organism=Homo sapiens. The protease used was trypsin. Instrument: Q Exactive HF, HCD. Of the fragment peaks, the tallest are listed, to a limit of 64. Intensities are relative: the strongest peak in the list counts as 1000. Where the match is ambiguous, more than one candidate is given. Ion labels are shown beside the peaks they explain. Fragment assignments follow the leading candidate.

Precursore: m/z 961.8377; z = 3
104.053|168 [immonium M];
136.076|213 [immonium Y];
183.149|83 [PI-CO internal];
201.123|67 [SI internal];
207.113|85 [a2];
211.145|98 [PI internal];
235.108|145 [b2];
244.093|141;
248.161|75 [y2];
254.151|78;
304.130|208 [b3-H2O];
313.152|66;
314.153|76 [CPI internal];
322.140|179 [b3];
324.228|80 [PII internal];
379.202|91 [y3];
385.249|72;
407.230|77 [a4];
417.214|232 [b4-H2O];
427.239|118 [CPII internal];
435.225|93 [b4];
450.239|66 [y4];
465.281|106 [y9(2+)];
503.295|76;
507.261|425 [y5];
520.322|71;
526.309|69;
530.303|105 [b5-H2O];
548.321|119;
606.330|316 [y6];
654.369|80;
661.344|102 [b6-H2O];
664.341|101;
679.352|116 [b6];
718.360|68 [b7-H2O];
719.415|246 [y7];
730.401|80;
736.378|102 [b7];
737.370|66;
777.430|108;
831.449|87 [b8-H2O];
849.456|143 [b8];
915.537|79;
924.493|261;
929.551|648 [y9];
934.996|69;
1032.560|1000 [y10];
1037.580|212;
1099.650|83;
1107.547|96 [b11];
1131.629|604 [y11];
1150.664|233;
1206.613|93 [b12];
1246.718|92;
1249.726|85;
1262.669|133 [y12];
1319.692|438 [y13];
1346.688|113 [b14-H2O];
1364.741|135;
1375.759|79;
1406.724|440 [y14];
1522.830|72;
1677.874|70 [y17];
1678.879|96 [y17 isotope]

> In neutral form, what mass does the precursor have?
2882.491 Da, calculated as (m/z − 1.00728) × 3.

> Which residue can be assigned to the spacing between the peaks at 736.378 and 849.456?
A difference of 113.078 is observed; it matches leucine or isoleucine (L/I), residue mass 113.084.

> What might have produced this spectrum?
YASILMGISNGVGTLSGMVCPIIVGAMTK [0.99]

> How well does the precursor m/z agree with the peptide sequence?
Taking 961.8332 as the calculated m/z, the error equals +4.7 ppm.